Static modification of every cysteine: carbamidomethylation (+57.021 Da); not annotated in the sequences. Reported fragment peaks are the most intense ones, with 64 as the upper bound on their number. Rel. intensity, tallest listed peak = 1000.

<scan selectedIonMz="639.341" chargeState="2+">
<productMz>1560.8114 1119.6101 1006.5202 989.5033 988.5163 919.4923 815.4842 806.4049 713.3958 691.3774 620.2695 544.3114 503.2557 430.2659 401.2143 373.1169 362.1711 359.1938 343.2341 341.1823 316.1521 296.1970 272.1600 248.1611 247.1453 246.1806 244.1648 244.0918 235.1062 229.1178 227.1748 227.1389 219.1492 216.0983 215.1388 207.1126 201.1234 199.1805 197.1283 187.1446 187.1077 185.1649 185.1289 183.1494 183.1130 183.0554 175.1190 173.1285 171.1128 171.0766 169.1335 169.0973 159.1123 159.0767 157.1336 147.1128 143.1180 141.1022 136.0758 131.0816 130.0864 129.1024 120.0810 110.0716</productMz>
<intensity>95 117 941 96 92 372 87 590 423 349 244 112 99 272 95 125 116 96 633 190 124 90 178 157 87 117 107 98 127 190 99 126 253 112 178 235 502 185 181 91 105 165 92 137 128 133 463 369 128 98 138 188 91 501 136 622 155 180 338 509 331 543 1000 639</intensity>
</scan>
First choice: SAISLDFNSPVK 0.99
Modifications: none
Explained intensity: 62%
Cleavages seen: 10 of 11
Neutral mass: 1276.667 Da
Assignments: y1 = 147.11, y2 = 246.18, y3 = 343.23, y4 = 430.27, y5 = 544.31, y6 = 691.38, y7 = 806.40, y8 = 919.49, y9 = 1006.52, y10 = 1119.61, b2 = 159.08, b3 = 272.16, b4 = 359.19, y1-H2O = 129.10, y1-NH3 = 130.09, y9-H2O = 988.52, y9-NH3 = 989.50, b4-H2O = 341.18, a2 = 131.08, a3 = 244.16, int. AI-CO = 157.13, int. PV-CO = 169.13, int. IS-CO = 173.13, int. IS-H2O = 183.11, int. AI = 185.13, int. PV = 197.13, int. IS = 201.12, int. LD = 229.12, int. SLD = 316.15, imm. F = 120.08

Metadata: The study covers Spodoptera frugiperda and Trichoplusia ni. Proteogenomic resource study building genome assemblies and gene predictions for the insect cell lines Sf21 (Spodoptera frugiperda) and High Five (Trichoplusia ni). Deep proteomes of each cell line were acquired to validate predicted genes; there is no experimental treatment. The sample: strain: Sf21; material: cells; extract: tryptic peptides, high pH reversed-phase prefractionated; method: MaxQuant Andromeda peak list, HCD FTMS. For digestion, trypsin was used. Fragment peaks have been charge-reduced to 1+ wherever their charge could be determined.